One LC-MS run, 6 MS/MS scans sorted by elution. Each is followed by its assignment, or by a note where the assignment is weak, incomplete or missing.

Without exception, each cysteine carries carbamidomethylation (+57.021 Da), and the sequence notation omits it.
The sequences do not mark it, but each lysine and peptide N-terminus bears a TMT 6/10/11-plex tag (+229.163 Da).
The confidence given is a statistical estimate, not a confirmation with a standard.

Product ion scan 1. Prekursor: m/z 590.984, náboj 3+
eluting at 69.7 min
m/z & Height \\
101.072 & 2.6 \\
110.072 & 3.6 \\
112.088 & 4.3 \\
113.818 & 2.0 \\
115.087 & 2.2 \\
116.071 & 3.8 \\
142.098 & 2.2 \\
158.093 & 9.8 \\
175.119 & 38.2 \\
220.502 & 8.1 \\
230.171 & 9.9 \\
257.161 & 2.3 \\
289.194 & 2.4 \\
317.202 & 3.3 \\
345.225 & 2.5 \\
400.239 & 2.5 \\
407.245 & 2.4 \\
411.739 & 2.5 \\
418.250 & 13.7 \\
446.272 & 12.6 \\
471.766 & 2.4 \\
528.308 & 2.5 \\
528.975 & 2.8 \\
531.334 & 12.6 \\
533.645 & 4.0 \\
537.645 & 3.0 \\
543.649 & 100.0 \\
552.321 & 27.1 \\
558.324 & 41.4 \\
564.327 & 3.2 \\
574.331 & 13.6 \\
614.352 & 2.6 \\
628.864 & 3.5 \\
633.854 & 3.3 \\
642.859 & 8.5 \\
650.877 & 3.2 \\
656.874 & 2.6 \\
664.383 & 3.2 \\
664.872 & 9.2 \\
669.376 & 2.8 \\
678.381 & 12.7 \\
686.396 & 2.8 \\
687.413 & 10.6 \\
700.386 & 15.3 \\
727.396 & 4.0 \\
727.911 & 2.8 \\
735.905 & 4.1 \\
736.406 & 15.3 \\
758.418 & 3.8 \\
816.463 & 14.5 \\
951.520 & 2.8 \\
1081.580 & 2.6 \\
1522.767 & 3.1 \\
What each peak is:
| m/z | ion |
|---|---|
| 175.119 | y1 +R |
| 345.225 | y3 +AV |
| 446.272 | y4 +T |
| 574.331 | y5 +Q |
| 687.413 | y6 +I |
| 816.463 | y7 +E |
| 317.202 | b1 +S |
| 418.250 | b2 +T |
| 531.334 | b3 +I |
| 158.093 | y1-NH3 |
| 257.161 | y2-NH3 |
| 400.239 | b2-H2O |
| 614.352 | b9-H3PO4++ |
| 664.872 | b10-H3PO4++ |
| 700.386 | b11-H3PO4++ |
| 558.324 | parent-H3PO4+++ |
| 101.072 | imm. Q |
| 112.088 | imm. R-NH3 |
| 230.171 | tag ion |
Suggested sequence: STITS(ph)REIQTAVR, likely or STIT(ph)SREIQTAVR, unlikely

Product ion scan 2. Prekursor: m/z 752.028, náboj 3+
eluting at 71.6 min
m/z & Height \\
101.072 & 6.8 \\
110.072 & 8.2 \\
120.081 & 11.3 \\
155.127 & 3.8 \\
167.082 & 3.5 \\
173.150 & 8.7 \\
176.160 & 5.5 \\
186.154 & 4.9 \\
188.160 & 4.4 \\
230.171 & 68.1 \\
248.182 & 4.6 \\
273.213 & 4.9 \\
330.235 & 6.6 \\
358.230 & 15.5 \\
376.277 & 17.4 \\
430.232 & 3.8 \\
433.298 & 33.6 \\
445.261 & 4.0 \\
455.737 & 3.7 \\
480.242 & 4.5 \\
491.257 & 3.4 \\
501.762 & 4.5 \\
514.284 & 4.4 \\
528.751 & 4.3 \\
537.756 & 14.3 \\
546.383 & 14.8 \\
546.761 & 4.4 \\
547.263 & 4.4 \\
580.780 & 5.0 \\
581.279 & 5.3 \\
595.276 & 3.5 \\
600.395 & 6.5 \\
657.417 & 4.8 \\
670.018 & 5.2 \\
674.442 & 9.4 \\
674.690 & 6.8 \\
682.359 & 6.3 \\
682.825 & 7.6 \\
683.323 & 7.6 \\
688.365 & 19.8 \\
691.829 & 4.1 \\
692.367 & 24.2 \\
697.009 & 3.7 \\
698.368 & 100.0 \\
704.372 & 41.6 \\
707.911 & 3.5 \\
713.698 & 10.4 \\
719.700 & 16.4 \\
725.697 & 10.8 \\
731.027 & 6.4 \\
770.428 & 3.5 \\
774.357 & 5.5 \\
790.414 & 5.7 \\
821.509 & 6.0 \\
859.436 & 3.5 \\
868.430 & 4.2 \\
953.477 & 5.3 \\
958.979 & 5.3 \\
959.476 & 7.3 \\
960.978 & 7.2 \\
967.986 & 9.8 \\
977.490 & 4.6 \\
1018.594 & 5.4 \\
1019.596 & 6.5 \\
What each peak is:
| m/z | ion |
|---|---|
| 376.277 | y1 +K |
| 433.298 | y2 +G |
| 546.383 | y3 +I |
| 674.442 | y4 +Q |
| 821.509 | y5 +F |
| 358.230 | b1 +Q |
| 445.261 | b2 +S |
| 657.417 | y4-NH3 |
| 1018.594 | y7-CH4SO |
| 514.284 | b3-H3PO4 |
| 959.476 | b7-H3PO4 |
| 480.242 | b7-H3PO4++ |
| 537.756 | b8-H3PO4++ |
| 330.235 | a1 |
| 101.072 | imm. Q |
| 120.081 | imm. F |
| 230.171 | tag ion |
| 1019.596 | y7-CH4SO iso1 |
Suggested sequence: QSS(ph)SSRDDNM(ox)FQIGK, possible or QSSSS(ph)RDDNM(ox)FQIGK, unlikely or QSSS(ph)SRDDNM(ox)FQIGK, unlikely

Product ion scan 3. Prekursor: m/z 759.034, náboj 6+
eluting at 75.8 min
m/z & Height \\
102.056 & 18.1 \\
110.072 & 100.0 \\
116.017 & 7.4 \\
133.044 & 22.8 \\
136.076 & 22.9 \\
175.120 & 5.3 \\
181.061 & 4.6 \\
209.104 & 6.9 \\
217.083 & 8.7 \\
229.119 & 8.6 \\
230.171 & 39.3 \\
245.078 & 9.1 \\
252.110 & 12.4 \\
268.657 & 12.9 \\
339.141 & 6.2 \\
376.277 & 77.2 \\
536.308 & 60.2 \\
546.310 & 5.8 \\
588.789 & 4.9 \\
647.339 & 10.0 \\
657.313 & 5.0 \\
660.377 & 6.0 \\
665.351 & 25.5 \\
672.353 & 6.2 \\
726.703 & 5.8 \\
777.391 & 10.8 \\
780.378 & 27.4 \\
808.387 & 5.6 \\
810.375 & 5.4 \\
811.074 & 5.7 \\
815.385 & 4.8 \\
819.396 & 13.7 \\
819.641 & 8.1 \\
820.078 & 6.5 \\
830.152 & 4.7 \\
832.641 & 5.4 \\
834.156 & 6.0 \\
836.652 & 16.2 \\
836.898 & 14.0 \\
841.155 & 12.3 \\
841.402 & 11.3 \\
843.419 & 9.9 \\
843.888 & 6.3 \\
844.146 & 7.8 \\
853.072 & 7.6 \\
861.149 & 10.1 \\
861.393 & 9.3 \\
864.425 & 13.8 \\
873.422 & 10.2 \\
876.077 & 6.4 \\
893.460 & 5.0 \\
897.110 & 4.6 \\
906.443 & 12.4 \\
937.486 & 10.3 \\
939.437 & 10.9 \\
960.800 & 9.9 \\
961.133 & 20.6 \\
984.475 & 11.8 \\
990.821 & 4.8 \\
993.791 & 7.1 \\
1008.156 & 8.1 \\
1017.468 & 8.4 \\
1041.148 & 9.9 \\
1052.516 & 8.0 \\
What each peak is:
| m/z | ion |
|---|---|
| 376.277 | y1 +K |
| 536.308 | y2 +C |
| 268.657 | y2++ |
| 665.351 | y3 +E |
| 780.378 | y4 +D |
| 893.460 | y5 +I |
| 546.310 | b3 +TQS |
| 937.486 | b6 +IYD |
| 1052.516 | b7 +D |
| 647.339 | y3-H2O |
| 209.104 | int(AH) |
| 217.083 | int(ES) |
| 229.119 | int(ID) |
| 245.078 | int(DE) |
| 252.110 | int(NH) |
| 339.141 | int(HNS) |
| 102.056 | imm. E |
| 110.072 | imm. H |
| 133.044 | imm. C(cam) |
| 136.076 | imm. Y |
| 230.171 | tag ion |
Suggested sequence: TQSIYDDKNHRESNS(ph)NQCVYAAHNSVVIDECK, unlikely or TQSIYDDKNHRES(ph)NSNQCVYAAHNSVVIDECK, unlikely or TQSIYDDKNHRESNSNQCVYAAHNS(ph)VVIDECK, unlikely or TQSIYDDKNHRESNSNQCVY(ph)AAHNSVVIDECK, unlikely

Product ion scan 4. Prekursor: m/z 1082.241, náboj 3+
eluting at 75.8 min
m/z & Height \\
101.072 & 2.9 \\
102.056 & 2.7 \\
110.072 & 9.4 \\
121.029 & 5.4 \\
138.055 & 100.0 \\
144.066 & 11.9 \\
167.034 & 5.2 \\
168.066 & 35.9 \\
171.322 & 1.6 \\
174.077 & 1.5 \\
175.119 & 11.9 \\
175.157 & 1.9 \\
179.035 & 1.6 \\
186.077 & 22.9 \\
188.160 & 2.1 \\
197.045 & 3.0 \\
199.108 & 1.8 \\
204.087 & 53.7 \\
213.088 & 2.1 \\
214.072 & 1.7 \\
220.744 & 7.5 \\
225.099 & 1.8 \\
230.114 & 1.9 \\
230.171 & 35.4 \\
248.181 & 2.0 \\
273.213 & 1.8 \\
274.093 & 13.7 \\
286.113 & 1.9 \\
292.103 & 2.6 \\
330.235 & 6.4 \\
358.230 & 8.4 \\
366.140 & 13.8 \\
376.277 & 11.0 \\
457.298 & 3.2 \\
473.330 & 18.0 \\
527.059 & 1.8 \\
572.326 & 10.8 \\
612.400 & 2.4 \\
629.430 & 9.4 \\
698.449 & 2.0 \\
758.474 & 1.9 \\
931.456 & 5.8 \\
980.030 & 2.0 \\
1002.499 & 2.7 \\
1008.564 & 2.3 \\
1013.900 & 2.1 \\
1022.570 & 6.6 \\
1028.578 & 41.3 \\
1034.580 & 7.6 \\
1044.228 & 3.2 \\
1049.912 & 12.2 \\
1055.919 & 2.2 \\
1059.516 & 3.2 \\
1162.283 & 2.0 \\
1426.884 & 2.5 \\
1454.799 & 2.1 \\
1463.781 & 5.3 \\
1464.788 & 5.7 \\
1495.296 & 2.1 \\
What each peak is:
| m/z | ion |
|---|---|
| 175.119 | y1 +R |
| 629.430 | y3 +PK |
| 358.230 | b1 +Q |
| 457.298 | b2 +V |
| 572.326 | b3 +D |
| 931.456 | b6 +TEE |
| 1002.499 | b7 +A |
| 1059.516 | b8 +G |
| 612.400 | y3-NH3 |
| 698.449 | y4-H3PO4 |
| 1426.884 | y9-H3PO4 |
| 330.235 | a1 |
| 101.072 | imm. Q |
| 102.056 | imm. E |
| 230.171 | tag ion |
Suggested sequence: QVDTEEAGM(ox)VTAATASNVKAS(ph)PKR, likely or QVDTEEAGM(ox)VT(ph)AATASNVKASPKR, unlikely or QVDTEEAGM(ox)VTAAT(ph)ASNVKASPKR, unlikely or QVDTEEAGM(ox)VTAATAS(ph)NVKASPKR, unlikely

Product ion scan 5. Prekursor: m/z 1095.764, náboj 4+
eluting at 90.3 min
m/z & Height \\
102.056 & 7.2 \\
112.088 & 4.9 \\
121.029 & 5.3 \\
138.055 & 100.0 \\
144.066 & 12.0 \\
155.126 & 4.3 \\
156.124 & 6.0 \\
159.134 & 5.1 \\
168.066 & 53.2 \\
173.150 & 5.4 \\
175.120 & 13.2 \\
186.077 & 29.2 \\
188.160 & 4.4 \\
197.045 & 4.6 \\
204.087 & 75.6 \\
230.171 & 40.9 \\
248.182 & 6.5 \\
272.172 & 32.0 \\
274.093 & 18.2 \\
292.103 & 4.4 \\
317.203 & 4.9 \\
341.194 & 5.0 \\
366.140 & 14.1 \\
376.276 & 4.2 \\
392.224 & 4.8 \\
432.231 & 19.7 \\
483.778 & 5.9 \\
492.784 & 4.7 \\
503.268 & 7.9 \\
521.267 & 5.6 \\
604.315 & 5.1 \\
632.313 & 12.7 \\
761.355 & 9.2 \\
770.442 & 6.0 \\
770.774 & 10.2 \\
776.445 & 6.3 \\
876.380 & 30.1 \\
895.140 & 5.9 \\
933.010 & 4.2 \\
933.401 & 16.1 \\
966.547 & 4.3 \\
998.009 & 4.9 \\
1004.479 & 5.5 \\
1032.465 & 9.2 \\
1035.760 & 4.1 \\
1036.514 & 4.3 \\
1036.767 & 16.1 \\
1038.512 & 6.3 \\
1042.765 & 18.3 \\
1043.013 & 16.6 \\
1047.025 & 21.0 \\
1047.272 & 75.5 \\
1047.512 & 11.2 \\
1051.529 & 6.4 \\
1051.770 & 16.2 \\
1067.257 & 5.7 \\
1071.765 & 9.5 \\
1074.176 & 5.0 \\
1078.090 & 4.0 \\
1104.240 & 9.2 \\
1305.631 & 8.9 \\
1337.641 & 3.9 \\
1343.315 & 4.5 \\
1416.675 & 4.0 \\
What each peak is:
| m/z | ion |
|---|---|
| 175.120 | y1 +R |
| 272.172 | y2 +P |
| 317.203 | b1 +S |
| 432.231 | b2 +D |
| 503.268 | b3 +A |
| 632.313 | b4 +E |
| 761.355 | b5 +E |
| 876.380 | b6 +D |
| 933.401 | b7 +G |
| 1032.465 | b8 +V |
| 341.194 | y3-H3PO4 |
| 966.547 | y8-H3PO4 |
| 483.778 | y8-H3PO4++ |
| 933.010 | y14-H3PO4++ |
| 604.315 | a4 |
| 1004.479 | a8 |
| 102.056 | imm. E |
| 112.088 | imm. R-NH3 |
| 230.171 | tag ion |
Suggested sequence: SDAEEDGVTGS(ph)QDEEDSKPKAEEDEILNRS(ph)PR, unlikely or SDAEEDGVTGSQDEEDS(ph)KPKAEEDEILNRS(ph)PR, unlikely or SDAEEDGVT(ph)GSQDEEDSKPKAEEDEILNRS(ph)PR, unlikely

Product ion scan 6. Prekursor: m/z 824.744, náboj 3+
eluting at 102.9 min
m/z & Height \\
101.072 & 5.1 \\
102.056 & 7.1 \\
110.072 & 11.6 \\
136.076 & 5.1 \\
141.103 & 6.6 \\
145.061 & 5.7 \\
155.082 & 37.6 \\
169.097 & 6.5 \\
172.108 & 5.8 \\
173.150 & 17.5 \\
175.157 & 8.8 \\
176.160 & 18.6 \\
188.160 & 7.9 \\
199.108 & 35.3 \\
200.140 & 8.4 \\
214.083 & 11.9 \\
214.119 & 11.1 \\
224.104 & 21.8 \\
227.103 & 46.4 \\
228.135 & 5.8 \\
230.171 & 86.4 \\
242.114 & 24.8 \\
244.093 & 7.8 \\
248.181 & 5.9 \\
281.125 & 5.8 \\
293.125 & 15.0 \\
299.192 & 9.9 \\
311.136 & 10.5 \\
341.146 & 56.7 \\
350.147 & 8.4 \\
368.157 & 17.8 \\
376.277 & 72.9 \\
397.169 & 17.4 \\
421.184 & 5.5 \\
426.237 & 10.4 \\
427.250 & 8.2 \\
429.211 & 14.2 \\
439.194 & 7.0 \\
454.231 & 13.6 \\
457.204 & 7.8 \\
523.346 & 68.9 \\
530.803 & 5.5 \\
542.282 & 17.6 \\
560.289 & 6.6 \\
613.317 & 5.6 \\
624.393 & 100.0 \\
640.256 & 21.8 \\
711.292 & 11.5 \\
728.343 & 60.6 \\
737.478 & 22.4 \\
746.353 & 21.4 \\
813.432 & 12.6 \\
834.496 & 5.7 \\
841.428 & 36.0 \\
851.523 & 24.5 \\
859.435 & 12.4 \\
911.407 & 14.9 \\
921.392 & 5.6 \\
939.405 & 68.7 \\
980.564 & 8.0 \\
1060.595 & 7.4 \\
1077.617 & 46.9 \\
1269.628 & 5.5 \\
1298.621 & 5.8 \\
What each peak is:
| m/z | ion |
|---|---|
| 376.277 | y1 +K |
| 523.346 | y2 +F |
| 624.393 | y3 +T |
| 737.478 | y4 +L |
| 851.523 | y5 +N |
| 980.564 | y6 +E |
| 1077.617 | y7 +P |
| 397.169 | b1 +S(ph) |
| 640.256 | b3 +QD |
| 711.292 | b4 +A |
| 939.405 | b6 +DL |
| 834.496 | y5-NH3 |
| 1060.595 | y7-NH3 |
| 530.803 | y7-NH3++ |
| 427.250 | b2-H3PO4 |
| 542.282 | b3-H3PO4 |
| 613.317 | b4-H3PO4 |
| 728.343 | b5-H3PO4 |
| 841.428 | b6-H3PO4 |
| 921.392 | b6-H2O |
| 911.407 | a6 |
| 141.103 | int(AP-CO) |
| 145.061 | int(GS) |
| 155.082 | int(PG) |
| 169.097 | int(AP) |
| 199.108 | int(PE-CO) |
| 200.140 | int(NL-CO) |
| 224.104 | int(PGS-H2O) |
| 227.103 | int(PE) |
| 228.135 | int(NL) |
| 242.114 | int(PGS) |
| 244.093 | int(QD) |
| 341.146 | int(PEN) |
| 454.231 | int(PENL) |
| 457.204 | int(PGSSGA) |
| 101.072 | imm. Q |
| 102.056 | imm. E |
| 230.171 | tag ion |
Suggested sequence: S(ph)QDADLPGSSGAPENLTFK, confident

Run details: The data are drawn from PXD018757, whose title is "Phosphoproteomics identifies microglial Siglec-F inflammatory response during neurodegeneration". The sample comes from Mus musculus. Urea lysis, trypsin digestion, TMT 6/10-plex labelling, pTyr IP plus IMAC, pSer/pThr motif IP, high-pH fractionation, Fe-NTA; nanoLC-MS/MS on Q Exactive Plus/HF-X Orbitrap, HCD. Experimental condition: method: TMT labelled, phosphopeptide enrichment, LC-MS/MS. The enzyme used for digestion was trypsin. Note that fragmentation was by HCD.